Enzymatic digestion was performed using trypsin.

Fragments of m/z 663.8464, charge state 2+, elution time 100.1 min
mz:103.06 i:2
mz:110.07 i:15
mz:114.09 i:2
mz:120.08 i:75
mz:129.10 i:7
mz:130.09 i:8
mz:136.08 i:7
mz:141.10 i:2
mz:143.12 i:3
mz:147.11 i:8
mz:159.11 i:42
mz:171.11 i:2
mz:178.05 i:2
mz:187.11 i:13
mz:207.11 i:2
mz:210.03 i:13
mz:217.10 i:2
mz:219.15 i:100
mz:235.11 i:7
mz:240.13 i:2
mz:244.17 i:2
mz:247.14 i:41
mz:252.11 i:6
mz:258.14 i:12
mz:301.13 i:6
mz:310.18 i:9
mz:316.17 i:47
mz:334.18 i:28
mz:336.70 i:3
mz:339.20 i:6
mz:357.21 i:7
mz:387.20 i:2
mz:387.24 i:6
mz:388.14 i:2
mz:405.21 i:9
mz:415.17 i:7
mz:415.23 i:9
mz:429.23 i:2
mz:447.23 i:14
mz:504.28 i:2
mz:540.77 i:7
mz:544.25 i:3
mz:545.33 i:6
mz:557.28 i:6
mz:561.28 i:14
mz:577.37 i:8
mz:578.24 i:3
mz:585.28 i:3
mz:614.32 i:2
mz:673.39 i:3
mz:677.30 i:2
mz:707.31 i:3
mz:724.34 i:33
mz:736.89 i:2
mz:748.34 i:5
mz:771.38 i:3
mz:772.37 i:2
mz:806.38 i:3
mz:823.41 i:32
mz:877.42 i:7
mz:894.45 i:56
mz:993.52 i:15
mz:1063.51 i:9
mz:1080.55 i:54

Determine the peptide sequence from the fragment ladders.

The precursor at m/z 663.8464, charge 2+, has a neutral mass of 1325.678 Da.

y ladder (C-terminus first), start = water + proton (19.018):
y1 147.11: +128.09 = K
y2 310.18: +163.07 = Y
y3 447.23: +137.05 = H
y4 561.28: +114.05 = N
y5 724.34: +163.06 = Y
y6 823.41: +99.07 = V
y7 894.45: +71.04 = A
y8 993.52: +99.07 = V
y9 1080.55: +87.03 = S
Delta (MH+ - last y): 246.14 = a gap that fits F + V (order open)

Reading from the N-terminal end, the b series starts at a proton (1.007):
b2 247.14: +246.13 = a gap that fits F + V (order open)
b3 334.18: +87.04 = S
b5 504.28: +170.10 = a gap that fits A + V, or G + L/I (order open)

Partial sequence: (246.13 Da)SVAVYNHYK.

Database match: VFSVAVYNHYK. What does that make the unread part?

246.13 Da is VF, whose residues add up to 246.137.
Total: 1325.677 Da calculated, 1325.678 Da from the precursor.

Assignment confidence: high, 99%
Ion assignments: 110.07 imm H, 120.08 imm F, 129.10 y1-H2O, 130.09 y1-NH3, 136.08 imm Y, 143.12 int VA-CO, 147.11 y1, 159.11 int SV-CO, 171.11 int VA, 187.11 int SV, 207.11 int FS-CO, 217.10 int FS-H2O, 219.15 a2, 235.11 int FS, 240.13 int SVA-H2O, 247.14 b2, 252.11 int NH, 258.14 int SVA, 301.13 int HY, 310.18 y2, 316.17 b3-H2O, 334.18 b3, 357.21 int SVAV, 405.21 int FSVA, 415.17 int YNH, 415.23 b4-H2O, 429.23 y3-H2O, 447.23 y3, 504.28 b5, 540.77 y9++, 544.25 y4-NH3, 561.28 y4, 578.24 int YNHY, 614.32 y10++, 707.31 y5-NH3, 724.34 y5, 806.38 y6-NH3, 823.41 y6, 877.42 y7-NH3, 894.45 y7, 993.52 y8, 1063.51 y9-NH3, 1080.55 y9